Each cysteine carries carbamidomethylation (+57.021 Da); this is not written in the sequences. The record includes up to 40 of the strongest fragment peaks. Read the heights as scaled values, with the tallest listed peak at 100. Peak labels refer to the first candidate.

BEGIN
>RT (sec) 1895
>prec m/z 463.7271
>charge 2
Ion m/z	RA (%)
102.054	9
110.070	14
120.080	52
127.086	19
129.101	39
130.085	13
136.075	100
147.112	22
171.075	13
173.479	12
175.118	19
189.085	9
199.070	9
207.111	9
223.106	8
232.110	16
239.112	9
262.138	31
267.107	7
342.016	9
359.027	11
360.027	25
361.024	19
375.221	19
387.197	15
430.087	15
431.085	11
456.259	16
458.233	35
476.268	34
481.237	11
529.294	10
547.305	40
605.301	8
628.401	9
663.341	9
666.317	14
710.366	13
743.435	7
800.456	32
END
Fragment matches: 102.054 is a1, 129.101 is y1-18, 130.085 is y1-17, 136.075 is Imm-Y, 147.112 is y1, 189.085 is a2, 199.070 is b2-18, 262.138 is y2, 375.221 is y3, 476.268 is y4, 529.294 is y5-18, 547.305 is y5, 710.366 is y6
Best match: ESYATLDK
Chance of being right: 99%
Modified residues: none
Elemental formula: C40H63N9O16
Calculated mass: 925.4393 Da
Mass error: +0.4 ppm
Matched intensity: 45%
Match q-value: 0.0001
Source protein: Fibrinogen alpha chain (H4Q32_005523, A0ABQ8N0W6)
Residues the ladder does not order: E1-S2

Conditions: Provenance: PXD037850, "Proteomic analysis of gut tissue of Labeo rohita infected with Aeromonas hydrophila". Organism: Labeo rohita. Sample conditions: material: intestine tissue; treatment: vehicle (PBS injection); time: 48 hours post infection. Protease: trypsin. Measured on Orbitrap Fusion (HCD).